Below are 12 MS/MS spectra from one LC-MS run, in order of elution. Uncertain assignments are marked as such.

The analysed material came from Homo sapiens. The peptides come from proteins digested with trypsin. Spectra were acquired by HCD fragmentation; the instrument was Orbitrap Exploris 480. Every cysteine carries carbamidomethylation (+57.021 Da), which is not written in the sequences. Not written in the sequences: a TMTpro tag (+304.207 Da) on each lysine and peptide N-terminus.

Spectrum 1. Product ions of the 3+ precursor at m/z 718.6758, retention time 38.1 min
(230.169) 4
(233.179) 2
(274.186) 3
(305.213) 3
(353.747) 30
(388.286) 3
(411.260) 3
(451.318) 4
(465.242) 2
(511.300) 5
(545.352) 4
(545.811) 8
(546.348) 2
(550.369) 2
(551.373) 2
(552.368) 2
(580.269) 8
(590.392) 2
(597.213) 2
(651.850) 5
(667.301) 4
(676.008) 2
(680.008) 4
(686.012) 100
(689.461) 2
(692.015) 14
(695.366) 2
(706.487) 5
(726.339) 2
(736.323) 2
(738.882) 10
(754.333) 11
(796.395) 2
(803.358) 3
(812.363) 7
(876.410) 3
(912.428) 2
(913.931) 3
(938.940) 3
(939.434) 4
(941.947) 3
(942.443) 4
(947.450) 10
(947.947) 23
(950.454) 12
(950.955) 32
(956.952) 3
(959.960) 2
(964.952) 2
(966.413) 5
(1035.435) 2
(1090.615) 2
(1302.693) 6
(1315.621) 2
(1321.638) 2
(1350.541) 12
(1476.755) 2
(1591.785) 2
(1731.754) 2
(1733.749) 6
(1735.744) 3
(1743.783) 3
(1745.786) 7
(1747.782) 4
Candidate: CDSSPDS(+79.97)AEDVRK, very strong, 99%
Measured neutral mass: 2153.006 Da
Stretches of unproven order: P5-D6, A8-E9, V11-R12
Interpreted peaks: 305.213 [cleaved tag], 353.747 [y3^2], 411.260 [y4^2], 451.318 [y1], 465.242 [b1], 511.300 [y6^2], 545.811 [y7-98^2], 580.269 [b2], 590.392 [y2-17], 651.850 [y9-98^2], 667.301 [b3], 686.012 [precursor-98^3], 689.461 [y3-17], 695.366 [y10-98^2], 706.487 [y3], 726.339 [a4], 736.323 [b4-18], 738.882 [y11-98^2], 754.333 [b4], 796.395 [y12-98^2], 803.358 [b12-98^2], 966.413 [b6], 1035.435 [b7-98], 1090.615 [y7-98], 1302.693 [y9-98], 1350.541 [b10-98], 1476.755 [y11-98], 1591.785 [y12-98]

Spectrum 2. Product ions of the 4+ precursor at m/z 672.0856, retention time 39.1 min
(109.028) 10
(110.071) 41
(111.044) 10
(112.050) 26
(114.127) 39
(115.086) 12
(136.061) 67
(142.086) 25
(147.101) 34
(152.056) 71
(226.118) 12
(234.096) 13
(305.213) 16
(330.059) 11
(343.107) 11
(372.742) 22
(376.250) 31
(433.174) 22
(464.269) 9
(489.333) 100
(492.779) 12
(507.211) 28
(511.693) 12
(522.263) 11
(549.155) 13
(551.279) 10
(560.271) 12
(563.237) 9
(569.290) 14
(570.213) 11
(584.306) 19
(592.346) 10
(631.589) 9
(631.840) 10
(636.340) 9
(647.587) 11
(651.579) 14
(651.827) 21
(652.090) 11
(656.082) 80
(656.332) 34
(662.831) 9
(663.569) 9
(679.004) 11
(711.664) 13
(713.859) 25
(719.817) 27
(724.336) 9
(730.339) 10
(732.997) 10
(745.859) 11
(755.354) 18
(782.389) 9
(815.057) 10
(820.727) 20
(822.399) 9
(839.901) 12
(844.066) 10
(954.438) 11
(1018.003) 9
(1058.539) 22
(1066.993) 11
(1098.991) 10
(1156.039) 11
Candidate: ALPQNDDHY(+79.97)VM(+15.99)QEHRK, strong, 90%
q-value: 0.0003
Protein's organism: Homo sapiens
Measured neutral mass: 2684.313 Da
Stretches of unproven order: P3-D7, V10-E13, H14-K16
Interpreted peaks: 110.071 [immonium H], 305.213 [cleaved tag], 372.742 [y3^2], 376.250 [b1], 489.333 [b2], 492.779 [y5-17^2], 570.213 [internal-PQNDD], 647.587 [precursor-98^4], 656.082 [precursor-64^4], 656.332 [precursor-64^4 13C], 713.859 [y8-64^2], 719.817 [b9^2], 732.997 [y14^3], 745.859 [y8^2], 1058.539 [b7], 1066.993 [y14-64^2], 1098.991 [y14^2]

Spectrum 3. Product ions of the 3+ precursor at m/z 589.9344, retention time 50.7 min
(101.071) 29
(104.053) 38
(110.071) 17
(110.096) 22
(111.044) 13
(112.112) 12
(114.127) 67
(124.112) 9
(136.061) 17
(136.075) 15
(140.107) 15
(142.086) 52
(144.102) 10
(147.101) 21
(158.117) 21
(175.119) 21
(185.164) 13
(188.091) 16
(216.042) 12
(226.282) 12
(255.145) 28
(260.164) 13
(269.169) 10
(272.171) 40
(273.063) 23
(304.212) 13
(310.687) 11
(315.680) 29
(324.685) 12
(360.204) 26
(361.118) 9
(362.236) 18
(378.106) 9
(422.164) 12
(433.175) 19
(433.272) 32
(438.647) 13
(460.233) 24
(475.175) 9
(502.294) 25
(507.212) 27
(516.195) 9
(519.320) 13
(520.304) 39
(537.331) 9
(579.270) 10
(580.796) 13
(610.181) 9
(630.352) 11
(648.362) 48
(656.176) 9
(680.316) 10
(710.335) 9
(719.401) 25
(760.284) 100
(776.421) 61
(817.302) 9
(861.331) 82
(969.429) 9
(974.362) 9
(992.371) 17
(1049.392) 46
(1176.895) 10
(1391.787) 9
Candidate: GASQAGMTGY(+79.97)GMPR, very strong, 99%
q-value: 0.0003
Measured neutral mass: 1766.781 Da
Stretches of unproven order: G9-Y10, G11-M12
Interpreted peaks: 101.071 [immonium Q], 104.053 [immonium M], 136.075 [immonium Y], 175.119 [y1], 216.042 [immonium Y(ph)], 255.145 [y2-17], 272.171 [y2], 362.236 [b1], 422.164 [y7-18^2], 433.272 [b2], 460.233 [y4], 502.294 [b3-18], 516.195 [y9-18^2], 520.304 [b3], 630.352 [b4-18], 648.362 [b4], 719.401 [b5], 760.284 [y6], 776.421 [b6], 861.331 [y7], 974.362 [y8-18], 992.371 [y8], 1049.392 [y9]

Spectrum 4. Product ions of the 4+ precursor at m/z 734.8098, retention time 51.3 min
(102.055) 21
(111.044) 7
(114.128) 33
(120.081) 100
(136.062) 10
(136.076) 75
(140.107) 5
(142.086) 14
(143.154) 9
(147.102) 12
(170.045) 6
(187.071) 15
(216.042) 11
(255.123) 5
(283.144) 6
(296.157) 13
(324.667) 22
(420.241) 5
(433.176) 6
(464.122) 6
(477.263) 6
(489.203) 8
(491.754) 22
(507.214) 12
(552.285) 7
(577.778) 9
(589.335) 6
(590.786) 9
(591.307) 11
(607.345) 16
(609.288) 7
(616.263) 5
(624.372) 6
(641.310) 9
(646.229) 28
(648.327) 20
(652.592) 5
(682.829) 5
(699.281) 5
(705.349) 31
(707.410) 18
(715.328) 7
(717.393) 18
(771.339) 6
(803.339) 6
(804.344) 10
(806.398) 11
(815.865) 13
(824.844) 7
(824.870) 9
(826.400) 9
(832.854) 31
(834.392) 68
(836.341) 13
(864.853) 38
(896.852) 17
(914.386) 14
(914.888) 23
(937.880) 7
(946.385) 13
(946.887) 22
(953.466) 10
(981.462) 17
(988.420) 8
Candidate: DGGGGGEFYGY(+79.97)M(+15.99)TM(+15.99)DRPLSHCGR, strong, 90%; alternatively DGGGGGEFY(+79.97)GYM(+15.99)TM(+15.99)DRPLSHCGR, very weak, 5%
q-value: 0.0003
Protein's organism: Homo sapiens
Measured neutral mass: 2935.210 Da
Stretches of unproven order: G10-D15, P17-L18, S19-R23
Interpreted peaks, assuming the first: 102.055 [immonium E], 120.081 [immonium F], 136.076 [immonium Y], 216.042 [immonium Y(ph)], 420.241 [b1], 464.122 [internal-YGY(+79.97)], 477.263 [b2], 491.754 [y8^2], 591.307 [b4], 616.263 [y5], 648.327 [b5], 652.592 [y15^3], 705.349 [b6], 806.398 [a7], 826.400 [y7], 834.392 [b7], 864.853 [y14-64^2], 896.852 [y14^2], 953.466 [a8], 981.462 [b8]

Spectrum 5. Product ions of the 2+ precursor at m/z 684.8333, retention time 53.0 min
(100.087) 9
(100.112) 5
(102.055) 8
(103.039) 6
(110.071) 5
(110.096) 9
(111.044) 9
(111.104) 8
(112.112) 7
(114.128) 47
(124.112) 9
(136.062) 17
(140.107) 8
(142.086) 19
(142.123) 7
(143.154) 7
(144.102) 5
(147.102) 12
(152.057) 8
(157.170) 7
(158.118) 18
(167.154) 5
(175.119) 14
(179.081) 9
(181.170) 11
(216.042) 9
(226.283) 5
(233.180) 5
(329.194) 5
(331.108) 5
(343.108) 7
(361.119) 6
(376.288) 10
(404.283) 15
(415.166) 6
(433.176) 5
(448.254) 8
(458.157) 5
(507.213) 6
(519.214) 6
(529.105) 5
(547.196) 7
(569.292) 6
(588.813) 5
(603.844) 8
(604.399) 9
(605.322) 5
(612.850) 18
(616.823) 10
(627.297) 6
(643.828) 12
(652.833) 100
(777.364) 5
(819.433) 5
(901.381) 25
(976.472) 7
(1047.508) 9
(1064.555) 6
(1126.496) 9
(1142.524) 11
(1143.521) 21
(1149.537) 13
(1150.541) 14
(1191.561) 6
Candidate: VSIY(+79.97)EAM(+15.99)R, strong, 90%
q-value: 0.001
Protein's organism: Homo sapiens
Measured neutral mass: 1367.652 Da
Stretches of unproven order: S2-I3, Y4-E5
Interpreted peaks: 102.055 [immonium E], 175.119 [y1], 216.042 [immonium Y(ph)], 329.194 [y3-64], 376.288 [a1], 404.283 [b1], 604.399 [b3], 652.833 [precursor-64^2], 901.381 [y7-64], 976.472 [b5], 1047.508 [b6]

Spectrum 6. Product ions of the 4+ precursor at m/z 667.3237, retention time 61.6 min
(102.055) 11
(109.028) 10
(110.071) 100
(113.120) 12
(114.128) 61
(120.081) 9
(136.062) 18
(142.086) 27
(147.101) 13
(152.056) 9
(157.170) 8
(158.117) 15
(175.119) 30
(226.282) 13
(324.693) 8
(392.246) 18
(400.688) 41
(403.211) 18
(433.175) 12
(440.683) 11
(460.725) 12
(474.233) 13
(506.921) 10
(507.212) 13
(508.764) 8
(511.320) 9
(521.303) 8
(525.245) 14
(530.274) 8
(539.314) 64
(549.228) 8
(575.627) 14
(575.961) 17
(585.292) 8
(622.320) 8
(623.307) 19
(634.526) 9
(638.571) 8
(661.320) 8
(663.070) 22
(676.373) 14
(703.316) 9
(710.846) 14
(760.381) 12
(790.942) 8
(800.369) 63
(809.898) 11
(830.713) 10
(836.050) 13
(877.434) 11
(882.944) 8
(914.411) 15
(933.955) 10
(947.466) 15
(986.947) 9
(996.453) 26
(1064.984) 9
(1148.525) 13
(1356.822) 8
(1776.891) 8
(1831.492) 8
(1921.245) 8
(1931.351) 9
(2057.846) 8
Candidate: SFHEDEVDRVPHNPY(+79.97)ATLR, very strong, 99%
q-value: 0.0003
Protein's organism: Homo sapiens
Measured neutral mass: 2665.266 Da
Stretches of unproven order: V7-V10, P11-H12, Y15-L18
Interpreted peaks: 102.055 [immonium E], 110.071 [immonium H], 120.081 [immonium F], 175.119 [y1], 392.246 [b1], 400.688 [y6^2], 403.211 [b4^2], 460.725 [b5^2], 506.921 [b10^3], 511.320 [a2], 521.303 [b2-18], 525.245 [b6^2], 539.314 [b2], 663.070 [precursor-17^4], 676.373 [b3], 703.316 [y5], 800.369 [y6], 914.411 [y7], 933.955 [b13^2], 986.947 [y16-18^2], 1148.525 [y9]

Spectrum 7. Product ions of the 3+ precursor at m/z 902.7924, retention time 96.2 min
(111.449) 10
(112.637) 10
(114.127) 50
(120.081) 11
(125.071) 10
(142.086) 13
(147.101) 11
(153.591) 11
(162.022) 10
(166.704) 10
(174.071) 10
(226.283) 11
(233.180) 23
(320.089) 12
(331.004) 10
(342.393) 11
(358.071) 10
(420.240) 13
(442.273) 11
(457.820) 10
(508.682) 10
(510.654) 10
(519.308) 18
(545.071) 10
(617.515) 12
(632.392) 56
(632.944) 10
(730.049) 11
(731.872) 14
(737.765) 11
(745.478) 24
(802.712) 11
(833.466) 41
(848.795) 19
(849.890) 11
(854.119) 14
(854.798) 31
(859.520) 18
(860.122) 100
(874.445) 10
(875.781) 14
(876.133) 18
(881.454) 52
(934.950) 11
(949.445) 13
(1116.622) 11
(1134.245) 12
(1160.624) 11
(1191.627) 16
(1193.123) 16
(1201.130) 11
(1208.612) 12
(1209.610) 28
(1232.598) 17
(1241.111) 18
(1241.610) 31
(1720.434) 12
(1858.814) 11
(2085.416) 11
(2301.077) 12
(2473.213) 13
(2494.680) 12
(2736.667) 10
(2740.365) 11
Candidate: DVIINQEGEY(+79.97)IKM(+15.99)FM(+15.99)R, strong, 90%
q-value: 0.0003
Protein's organism: Homo sapiens
Measured neutral mass: 2705.355 Da
Stretches of unproven order: Q6-E7, G8-R16
Interpreted peaks: 120.081 [immonium F], 420.240 [b1], 519.308 [b2], 632.392 [b3], 745.478 [b4], 859.520 [b5], 881.454 [precursor-64^3], 1116.622 [b7]

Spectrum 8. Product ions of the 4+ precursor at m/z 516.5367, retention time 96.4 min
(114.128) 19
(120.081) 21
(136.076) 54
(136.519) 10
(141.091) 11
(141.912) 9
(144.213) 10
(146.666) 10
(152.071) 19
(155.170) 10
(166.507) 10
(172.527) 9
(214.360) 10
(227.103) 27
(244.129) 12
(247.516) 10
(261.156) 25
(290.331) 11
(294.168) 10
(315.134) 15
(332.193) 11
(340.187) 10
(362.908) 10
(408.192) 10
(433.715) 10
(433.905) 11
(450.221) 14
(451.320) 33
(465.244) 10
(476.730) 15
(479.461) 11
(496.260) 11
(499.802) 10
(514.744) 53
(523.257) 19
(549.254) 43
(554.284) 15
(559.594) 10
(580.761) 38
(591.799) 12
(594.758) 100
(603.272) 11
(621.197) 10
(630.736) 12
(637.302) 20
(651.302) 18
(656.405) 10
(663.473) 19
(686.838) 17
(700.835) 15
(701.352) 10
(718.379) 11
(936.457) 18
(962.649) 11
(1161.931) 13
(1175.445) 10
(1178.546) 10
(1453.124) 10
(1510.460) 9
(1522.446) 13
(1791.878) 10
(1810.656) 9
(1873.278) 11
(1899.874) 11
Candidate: TLHY(+79.97)ECIVLVK, very strong, 99%
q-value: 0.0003
Protein's organism: Homo sapiens
Measured neutral mass: 2062.118 Da
Stretches of unproven order: T1-H3, L9-V10
Interpreted peaks: 136.076 [immonium Y], 450.221 [b4^2], 451.320 [y1], 514.744 [b5^2], 594.758 [b6^2], 651.302 [b7^2], 656.405 [b3], 663.473 [y3], 700.835 [b8^2]

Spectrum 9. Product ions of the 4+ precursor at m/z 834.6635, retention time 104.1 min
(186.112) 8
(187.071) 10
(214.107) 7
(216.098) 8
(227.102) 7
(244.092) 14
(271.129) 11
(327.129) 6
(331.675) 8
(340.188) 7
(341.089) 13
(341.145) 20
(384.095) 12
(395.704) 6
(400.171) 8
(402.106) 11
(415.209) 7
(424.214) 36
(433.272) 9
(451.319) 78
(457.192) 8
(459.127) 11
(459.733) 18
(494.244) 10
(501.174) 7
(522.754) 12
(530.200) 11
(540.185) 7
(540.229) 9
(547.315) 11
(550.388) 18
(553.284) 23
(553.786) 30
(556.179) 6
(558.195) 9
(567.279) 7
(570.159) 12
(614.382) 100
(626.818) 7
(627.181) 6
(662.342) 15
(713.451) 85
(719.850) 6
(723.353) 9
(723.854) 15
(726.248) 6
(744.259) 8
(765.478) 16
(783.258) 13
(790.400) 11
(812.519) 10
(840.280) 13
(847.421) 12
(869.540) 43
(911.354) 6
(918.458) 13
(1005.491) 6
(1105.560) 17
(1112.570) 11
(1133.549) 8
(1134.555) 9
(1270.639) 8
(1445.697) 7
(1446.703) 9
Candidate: GANDQGASGALSSDLELPENPY(+79.97)SQVK, very strong, 99%
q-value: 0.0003
Protein's organism: Homo sapiens
Measured neutral mass: 3334.625 Da
Stretches of unproven order: G1-A2, G9-A10, L11-L17, P18-N20, P21-Y22, S23-Q24
Interpreted peaks: 216.098 [internal-GAS], 340.188 [internal-ELP], 341.145 [internal-PEN], 433.272 [b2], 451.319 [y1], 459.127 [internal-Y(+79.97)SQ], 547.315 [b3], 550.388 [y2], 553.284 [y6^2], 553.786 [y6^2 13C], 556.179 [internal-PY(+79.97)SQ], 558.195 [internal-Y(+79.97)SQV], 662.342 [b4], 723.353 [y9^2], 723.854 [y9^2 13C], 765.478 [y4], 790.400 [b5], 847.421 [b6], 918.458 [b7], 1005.491 [b8], 1105.560 [y6], 1133.549 [b10], 1134.555 [b10 13C], 1445.697 [y9], 1446.703 [y9 13C]

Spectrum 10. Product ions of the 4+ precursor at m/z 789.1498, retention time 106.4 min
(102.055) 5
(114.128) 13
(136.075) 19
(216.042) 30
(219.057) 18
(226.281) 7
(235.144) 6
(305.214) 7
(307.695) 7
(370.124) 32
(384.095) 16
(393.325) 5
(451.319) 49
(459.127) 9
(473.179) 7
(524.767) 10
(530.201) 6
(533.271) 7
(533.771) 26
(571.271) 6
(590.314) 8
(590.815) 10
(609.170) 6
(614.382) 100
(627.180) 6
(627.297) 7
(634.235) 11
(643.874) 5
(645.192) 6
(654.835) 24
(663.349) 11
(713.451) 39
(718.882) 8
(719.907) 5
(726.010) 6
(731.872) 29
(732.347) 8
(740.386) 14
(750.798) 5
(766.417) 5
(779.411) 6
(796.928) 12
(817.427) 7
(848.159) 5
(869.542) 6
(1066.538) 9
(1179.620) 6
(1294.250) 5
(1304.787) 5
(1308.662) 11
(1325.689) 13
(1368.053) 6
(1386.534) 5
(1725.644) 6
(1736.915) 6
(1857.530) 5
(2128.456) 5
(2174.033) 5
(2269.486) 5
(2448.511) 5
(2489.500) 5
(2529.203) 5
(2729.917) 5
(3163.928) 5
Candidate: VPDCAET(+79.97)FMTLLLVITDRY(+79.97)K, very weak, 30%; alternatively VPDCAETFMT(+79.97)LLLVITDRY(+79.97)K, very weak, 20%
Measured neutral mass: 3152.570 Da
Interpreted peaks, assuming the first: 102.055 [immonium E], 136.075 [immonium Y], 524.767 [y5-18^2], 533.771 [y5^2], 590.314 [y6^2], 590.815 [y6^2 13C], 1066.538 [y5], 1179.620 [y6]

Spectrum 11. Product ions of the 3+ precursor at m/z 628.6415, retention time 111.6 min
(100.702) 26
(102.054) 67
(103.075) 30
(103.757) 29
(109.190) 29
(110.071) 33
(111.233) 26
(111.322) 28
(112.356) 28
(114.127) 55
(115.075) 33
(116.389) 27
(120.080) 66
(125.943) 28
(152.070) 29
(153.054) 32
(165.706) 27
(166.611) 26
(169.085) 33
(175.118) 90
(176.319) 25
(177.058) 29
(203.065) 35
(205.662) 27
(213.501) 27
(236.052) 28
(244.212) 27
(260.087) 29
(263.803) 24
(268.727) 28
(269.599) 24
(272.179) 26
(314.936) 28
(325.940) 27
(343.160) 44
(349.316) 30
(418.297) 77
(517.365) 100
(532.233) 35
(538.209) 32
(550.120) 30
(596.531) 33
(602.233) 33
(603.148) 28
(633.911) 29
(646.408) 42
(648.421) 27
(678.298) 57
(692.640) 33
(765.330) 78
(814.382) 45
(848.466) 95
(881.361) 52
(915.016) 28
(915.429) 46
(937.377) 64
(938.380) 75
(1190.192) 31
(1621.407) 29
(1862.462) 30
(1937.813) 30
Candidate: IVESDVGDSFY(+79.97)IR, very strong, 99%
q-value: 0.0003
Protein's organism: Homo sapiens
Measured neutral mass: 1882.903 Da
Stretches of unproven order: S4-D5, G7-D8, F10-I12
Interpreted peaks: 102.054 [immonium E], 120.080 [immonium F], 175.118 [y1], 260.087 [internal-GDS], 418.297 [b1], 517.365 [b2], 646.408 [b3], 678.298 [y4], 765.330 [y5], 848.466 [b5], 937.377 [y7], 938.380 [y7 13C]

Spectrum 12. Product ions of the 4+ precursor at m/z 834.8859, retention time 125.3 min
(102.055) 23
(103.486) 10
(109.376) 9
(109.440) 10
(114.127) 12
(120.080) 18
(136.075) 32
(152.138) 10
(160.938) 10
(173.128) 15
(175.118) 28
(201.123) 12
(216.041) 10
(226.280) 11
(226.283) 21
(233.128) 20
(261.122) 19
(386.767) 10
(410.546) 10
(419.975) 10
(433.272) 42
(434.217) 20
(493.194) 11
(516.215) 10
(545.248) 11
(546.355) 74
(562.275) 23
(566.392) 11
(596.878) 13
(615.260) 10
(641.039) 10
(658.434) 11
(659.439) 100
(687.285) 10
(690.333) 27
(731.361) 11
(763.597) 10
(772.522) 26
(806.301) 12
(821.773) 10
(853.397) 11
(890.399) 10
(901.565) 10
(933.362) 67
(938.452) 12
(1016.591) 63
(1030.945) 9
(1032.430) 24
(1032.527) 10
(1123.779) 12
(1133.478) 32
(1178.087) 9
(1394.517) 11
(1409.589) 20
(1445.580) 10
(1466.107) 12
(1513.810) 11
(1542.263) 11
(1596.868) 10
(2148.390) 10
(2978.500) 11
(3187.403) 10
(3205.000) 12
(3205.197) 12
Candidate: QLIIEDPYYGNDSDFETVY(+79.97)QQCVR, very strong, 99%
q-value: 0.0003
Protein's organism: Homo sapiens
Measured neutral mass: 3335.514 Da
Stretches of unproven order: P7-D14, F15-E16, C22-V23
Interpreted peaks: 102.055 [immonium E], 120.080 [immonium F], 136.075 [immonium Y], 173.128 [internal-TV-28], 175.118 [y1], 201.123 [internal-TV], 216.041 [immonium Y(ph)], 233.128 [internal-PY-28], 261.122 [internal-PY], 433.272 [b1], 434.217 [y3], 493.194 [internal-DFET], 545.248 [y4-17], 546.355 [b2], 562.275 [y4], 659.439 [b3], 690.333 [y5], 772.522 [b4], 901.565 [b5], 933.362 [y6], 1016.591 [b6], 1032.430 [y7], 1133.478 [y8], 1409.589 [y10]